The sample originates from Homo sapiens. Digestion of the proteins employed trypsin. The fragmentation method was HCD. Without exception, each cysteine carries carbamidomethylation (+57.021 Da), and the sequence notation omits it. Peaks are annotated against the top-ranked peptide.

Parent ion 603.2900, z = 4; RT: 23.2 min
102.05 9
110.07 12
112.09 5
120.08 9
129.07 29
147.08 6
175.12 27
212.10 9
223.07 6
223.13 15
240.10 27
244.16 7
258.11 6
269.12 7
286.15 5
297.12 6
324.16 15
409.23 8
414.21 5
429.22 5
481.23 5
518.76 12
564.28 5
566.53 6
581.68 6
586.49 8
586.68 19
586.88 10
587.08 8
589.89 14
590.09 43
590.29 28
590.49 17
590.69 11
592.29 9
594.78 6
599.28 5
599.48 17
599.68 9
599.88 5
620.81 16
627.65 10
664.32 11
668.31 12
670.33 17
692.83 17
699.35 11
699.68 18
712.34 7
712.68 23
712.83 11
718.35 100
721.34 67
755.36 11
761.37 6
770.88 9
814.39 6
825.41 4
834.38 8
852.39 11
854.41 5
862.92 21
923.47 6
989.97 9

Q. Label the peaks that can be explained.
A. 175.12 y1, 409.23 y3, 518.76 y8^2+, 592.29 y9^2+, 620.81 y10^2+, 414.21 y10^3+, 664.32 y11^2+, 692.83 y12^2+, 721.34 y13^2+, 481.23 y13^3+, 770.88 y14^2+, 814.39 y15^2+, 862.92 y16^2+, 627.65 y17^3+, 670.33 y18^3+, 699.35 y19^3+, 718.35 y20^3+, 258.11 b2, 825.41 y6-NH3, 712.34 y13-H2O^2+, 712.83 y13-NH3^2+, 854.41 y16-NH3^2+, 240.10 b2-H2O, 297.12 b3-H2O, 668.31 b6-H2O, 852.39 b8-H2O, 102.05 a1, 429.22 int. GSQR, 110.07 immonium H, 112.09 immonium R-NH3, 120.08 immonium F, 699.68 y19^3+ isotope

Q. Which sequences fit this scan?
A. EQGSQRPSVGGSGFGHNYRPHR
Confidence: 0.99

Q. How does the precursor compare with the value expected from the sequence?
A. The calculated m/z is 603.2931, so the error is -5.2 ppm.

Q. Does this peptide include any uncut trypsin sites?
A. There are none.